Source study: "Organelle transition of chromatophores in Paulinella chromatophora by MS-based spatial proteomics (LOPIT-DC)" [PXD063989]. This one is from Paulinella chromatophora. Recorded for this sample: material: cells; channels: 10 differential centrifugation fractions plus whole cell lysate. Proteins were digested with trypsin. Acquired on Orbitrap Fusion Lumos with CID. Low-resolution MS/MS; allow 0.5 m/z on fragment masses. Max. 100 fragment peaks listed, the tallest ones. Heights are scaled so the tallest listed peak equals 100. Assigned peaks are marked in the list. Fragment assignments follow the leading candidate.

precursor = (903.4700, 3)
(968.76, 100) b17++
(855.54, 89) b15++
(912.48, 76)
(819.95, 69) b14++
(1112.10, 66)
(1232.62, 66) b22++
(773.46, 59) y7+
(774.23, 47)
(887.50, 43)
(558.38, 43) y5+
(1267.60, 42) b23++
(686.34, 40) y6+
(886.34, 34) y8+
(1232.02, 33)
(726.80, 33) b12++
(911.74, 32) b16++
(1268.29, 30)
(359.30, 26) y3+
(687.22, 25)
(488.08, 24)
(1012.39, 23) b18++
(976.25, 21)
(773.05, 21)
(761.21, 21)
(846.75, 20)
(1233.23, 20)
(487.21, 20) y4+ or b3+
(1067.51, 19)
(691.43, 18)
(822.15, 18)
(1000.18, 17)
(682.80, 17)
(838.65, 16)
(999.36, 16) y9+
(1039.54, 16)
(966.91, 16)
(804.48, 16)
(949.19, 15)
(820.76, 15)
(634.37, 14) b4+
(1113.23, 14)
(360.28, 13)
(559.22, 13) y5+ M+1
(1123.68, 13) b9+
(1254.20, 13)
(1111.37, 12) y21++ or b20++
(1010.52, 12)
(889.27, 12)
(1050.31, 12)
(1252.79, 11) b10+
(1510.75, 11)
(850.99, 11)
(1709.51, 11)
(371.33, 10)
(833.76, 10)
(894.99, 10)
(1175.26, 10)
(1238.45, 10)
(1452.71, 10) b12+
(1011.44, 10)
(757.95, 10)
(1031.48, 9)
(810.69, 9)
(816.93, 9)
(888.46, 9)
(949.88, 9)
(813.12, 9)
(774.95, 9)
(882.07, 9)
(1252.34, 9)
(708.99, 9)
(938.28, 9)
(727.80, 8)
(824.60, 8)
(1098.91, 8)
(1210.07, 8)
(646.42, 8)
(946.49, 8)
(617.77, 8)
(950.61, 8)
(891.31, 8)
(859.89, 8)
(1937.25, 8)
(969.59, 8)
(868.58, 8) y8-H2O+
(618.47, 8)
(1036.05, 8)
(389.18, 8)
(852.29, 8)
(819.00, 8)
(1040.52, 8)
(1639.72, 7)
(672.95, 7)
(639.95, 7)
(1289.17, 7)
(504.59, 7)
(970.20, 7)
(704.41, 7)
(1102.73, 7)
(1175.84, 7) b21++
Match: (+229.16)-SGIFDSLSSEEAGEAILSQAQLAR (fairly high)
PTMs: a TMT 6/10/11-plex tag on the N-terminus
Molecular formula: C113[13C]4H191N30[15N]O42
Calculated monoisotopic mass: 2707.3867 Da
Explained intensity: 41%
Bond coverage: 13 of 23
From protein: leucine--tRNA ligase (leuS, B1X3T6)
Protein positions: 403-426
Stretches of unproven order: S1-F4, D5-S9, E11-A12, G13-E14, A20-Q21